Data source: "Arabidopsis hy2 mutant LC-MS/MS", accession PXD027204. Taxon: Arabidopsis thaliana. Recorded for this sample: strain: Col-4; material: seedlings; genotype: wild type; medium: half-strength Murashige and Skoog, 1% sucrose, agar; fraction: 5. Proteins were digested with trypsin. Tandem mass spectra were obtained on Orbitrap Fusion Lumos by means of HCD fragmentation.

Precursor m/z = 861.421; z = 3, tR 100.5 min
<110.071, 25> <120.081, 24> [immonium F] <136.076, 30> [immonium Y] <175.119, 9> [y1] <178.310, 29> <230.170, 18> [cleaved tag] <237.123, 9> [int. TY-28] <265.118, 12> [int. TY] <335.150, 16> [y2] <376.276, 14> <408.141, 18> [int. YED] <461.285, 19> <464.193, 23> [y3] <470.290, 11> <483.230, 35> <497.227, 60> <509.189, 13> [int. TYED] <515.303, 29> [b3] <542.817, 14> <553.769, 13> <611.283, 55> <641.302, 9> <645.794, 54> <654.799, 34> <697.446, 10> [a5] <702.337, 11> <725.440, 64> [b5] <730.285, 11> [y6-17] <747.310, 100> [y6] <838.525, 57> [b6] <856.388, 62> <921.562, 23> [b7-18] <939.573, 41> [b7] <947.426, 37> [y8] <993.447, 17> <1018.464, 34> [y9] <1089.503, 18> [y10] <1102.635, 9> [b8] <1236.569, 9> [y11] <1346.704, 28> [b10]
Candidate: [TMT6plex]-VGEPILTYEDFAASLPADEC[Carbamidomethyl]R, probability 90%
Calculated mass: 2581.2573 Da
Cleavages seen: 13 of 20
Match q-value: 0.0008
Precursor neutral mass: 2581.241 Da
Order not fixed by the main ion series: V1-E3, P4-I5, E9-D10, S14-L15, P16-D18